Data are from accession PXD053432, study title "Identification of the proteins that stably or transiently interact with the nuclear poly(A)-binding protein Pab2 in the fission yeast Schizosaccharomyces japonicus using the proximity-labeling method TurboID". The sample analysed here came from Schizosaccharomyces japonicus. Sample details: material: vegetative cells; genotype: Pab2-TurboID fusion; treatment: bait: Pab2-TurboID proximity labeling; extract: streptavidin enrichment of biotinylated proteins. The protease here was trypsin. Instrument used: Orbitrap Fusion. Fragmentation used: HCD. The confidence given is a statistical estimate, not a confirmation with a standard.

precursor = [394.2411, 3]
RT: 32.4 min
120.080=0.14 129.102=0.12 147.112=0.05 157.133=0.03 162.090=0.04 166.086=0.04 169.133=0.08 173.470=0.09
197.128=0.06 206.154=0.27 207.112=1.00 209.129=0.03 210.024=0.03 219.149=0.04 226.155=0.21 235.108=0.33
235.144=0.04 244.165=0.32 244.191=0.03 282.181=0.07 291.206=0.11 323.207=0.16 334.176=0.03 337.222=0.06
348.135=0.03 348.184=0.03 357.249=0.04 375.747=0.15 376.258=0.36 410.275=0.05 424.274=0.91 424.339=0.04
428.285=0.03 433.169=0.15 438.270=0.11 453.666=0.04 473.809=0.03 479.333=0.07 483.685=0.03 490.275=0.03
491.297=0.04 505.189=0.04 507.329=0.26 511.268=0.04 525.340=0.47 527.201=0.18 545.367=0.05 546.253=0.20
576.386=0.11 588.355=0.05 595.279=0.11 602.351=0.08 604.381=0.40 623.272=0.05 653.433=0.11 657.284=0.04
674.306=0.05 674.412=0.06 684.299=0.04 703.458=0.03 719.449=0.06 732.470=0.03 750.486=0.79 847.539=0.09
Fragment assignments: immonium F = 120.080; y1-H2O = 129.102; y1 = 147.112; int. VP-CO = 169.133; int. VP = 197.128; a2 = 207.112; y2-H2O = 226.155; b2 = 235.108; y2 = 244.165; int. PAL = 282.181; int. PPK = 323.207; b3 = 334.176; y3 = 357.249; y7²⁺ = 375.747; y4-H2O = 410.275; y8²⁺ = 424.274; y4 = 428.285; y9²⁺ = 473.809; int. PPKPA = 491.297; int. PKPAL = 507.329; y5 = 525.340; int. PPKPAL = 604.381; y6 = 653.433; y7 = 750.486; y8 = 847.539
Putative peptide: SFVPPKPALPK, probability 99%
Mods: none | Formula: C58H93N13O13 | Matched intensity: 67% | Bonds covered: 9 of 10 | From protein: Eukaryotic peptide chain release factor GTP-binding subunit (sup35, B6JYN0) | Location: 107-117 | Order taken from the database: S1-F2